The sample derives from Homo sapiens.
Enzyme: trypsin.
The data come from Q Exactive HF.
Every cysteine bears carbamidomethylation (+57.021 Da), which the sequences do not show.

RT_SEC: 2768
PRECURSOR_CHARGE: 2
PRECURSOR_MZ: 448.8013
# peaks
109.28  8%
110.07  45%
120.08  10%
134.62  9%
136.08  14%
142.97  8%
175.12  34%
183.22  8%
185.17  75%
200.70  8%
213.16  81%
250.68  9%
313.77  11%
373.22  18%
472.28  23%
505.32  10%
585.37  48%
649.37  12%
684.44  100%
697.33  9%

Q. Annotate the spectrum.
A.
y1	175.12
y3	373.22
y4	472.28
y5	585.37
y6	684.44
b2	213.16
a2	185.17

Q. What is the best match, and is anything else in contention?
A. VLVLVPTR [99%]

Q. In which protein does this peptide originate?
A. Probable ATP-dependent RNA helicase DDX27 (DDX27, Q96GQ7), residues 261 to 268.